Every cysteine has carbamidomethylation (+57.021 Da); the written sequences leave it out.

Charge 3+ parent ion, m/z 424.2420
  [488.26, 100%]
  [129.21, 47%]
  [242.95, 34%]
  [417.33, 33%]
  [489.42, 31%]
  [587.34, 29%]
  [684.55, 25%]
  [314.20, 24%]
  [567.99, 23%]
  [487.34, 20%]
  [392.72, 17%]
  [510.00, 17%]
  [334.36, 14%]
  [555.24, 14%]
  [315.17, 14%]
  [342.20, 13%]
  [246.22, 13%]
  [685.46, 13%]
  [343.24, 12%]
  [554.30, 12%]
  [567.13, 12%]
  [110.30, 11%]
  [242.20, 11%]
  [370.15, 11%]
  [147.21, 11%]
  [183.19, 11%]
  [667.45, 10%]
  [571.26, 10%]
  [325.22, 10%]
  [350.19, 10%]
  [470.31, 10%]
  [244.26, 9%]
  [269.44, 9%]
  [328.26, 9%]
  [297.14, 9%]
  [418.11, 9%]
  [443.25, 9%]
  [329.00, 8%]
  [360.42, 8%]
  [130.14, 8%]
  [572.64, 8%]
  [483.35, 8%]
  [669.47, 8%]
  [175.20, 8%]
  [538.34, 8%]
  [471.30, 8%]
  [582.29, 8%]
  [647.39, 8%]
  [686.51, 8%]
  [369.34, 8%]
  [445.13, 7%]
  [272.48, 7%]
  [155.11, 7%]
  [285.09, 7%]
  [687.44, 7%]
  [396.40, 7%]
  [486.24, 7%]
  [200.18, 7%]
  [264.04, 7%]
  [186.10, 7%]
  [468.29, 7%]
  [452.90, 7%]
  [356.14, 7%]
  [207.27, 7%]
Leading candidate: IKGAANEVAGNVK
Chance of being right: 99%
Elemental formula: C54H95N17O18; Matched intensity: 42%; Backbone bonds with an ion: 9 of 12; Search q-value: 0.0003; Protein: CsbD family protein (BK022_12065, A0A1S1P5K7); Protein's organism: Methylorubrum extorquens; Residues the ladder does not order: I1-K2, G3-A4, A5-N6
Matched peaks: 129.21 [y1-H2O]; 147.21 [y1]; 242.20 [b2]; 246.22 [y2]; 360.42 [y3]; 370.15 [b4]; 417.33 [y4]; 470.31 [y5-H2O]; 488.26 [y5]; 489.42 [y5 iso1]; 538.34 [b6-NH3]; 555.24 [b6]; 587.34 [y6]; 684.55 [b7]; 685.46 [b7 iso1]

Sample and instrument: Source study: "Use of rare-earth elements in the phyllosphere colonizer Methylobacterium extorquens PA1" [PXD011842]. The analysed material came from Methylorubrum extorquens PA1. Recorded for this sample: strain: PA1; material: bacterial cells. Digestion was done with trypsin. Mass spectrometer Orbitrap Fusion, fragmentation HCD. Low-resolution MS/MS; allow 0.5 m/z on fragment masses.